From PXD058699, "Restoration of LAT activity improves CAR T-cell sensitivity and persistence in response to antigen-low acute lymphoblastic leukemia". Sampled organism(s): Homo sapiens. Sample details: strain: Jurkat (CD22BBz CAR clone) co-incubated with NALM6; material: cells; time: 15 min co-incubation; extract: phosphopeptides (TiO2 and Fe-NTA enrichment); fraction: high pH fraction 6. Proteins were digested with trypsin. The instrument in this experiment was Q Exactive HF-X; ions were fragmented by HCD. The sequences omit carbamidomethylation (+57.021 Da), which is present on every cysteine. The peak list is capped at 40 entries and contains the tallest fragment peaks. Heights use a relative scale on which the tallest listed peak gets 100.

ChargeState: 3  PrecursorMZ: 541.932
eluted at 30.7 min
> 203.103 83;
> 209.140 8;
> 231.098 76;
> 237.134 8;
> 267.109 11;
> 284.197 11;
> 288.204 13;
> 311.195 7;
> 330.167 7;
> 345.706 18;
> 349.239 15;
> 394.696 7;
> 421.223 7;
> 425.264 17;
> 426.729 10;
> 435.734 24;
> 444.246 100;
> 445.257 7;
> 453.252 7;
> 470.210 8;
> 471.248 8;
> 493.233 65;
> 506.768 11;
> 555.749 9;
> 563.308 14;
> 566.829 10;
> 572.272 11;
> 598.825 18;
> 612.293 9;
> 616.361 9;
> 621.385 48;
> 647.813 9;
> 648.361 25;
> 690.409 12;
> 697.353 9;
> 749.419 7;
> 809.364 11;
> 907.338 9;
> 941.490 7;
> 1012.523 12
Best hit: TEVALAK(+4)DM(ox)ES(ph)PTK(+4)
Assignment confidence: 0.99
PTMs: a SILAC label on K7, oxidation on M9, phosphorylation on S11 and a SILAC label on K14; Formula: C64H103[2H]8N16O28PS; Intensity explained: 45%; Cleavages seen: 6 of 13; Protein match: Microtubule-associated protein 4 (MAP4, P27816); Position in protein: 270-283; Species: Homo sapiens; Measured neutral mass: 1622.774 Da
Labelled peaks:
349.239,y3
907.338,y7
555.749,y9++
612.293,y10++
647.813,y11++
697.353,y12++
231.098,b2
330.167,b3
809.364,y7-H3PO4
941.490,y8-H3PO4
471.248,y8-H3PO4++
1012.523,y9-H3PO4
506.768,y9-H3PO4++
563.308,y10-H3PO4++
598.825,y11-H3PO4++
648.361,y12-H3PO4++
203.103,a2
284.197,internal-VAL